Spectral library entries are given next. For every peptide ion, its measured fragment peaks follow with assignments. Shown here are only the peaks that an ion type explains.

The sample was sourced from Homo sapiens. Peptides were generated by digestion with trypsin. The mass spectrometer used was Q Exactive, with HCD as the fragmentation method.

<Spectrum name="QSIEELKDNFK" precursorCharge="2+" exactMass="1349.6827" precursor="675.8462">
<mz>120.080 129.102 130.086 147.112 188.102 198.086 199.071 215.138 216.097 230.076 243.133 259.091 294.181 311.170 312.152 329.181 408.222 440.212 441.197 523.249 569.250 651.343 666.841 667.335 764.428 893.467 1022.508 1135.595</mz>
<intensity>12 26 8 12 6 12 3 3 8 3 5 6 5 5 3 3 7 3 3 8 4 8 46 100 7 6 10 5</intensity>
<annotation>"immonium F" "y1-H2O" "y1-NH3" "y1" "a2" "b2-H2O" "b2-NH3" "int(IE-CO)" "b2" "int(DN)" "int(IE)" "int(EE)" "y2" "b3-H2O" "b3-NH3" "b3" "y3" "b4-H2O" "b4-NH3" "y4" "b5-H2O" "y5" "prec-H2O(2+)" "prec-NH3(2+)" "y6" "y7" "y8" "y9"</annotation>
</Spectrum>
ID confidence: almost certain, 99%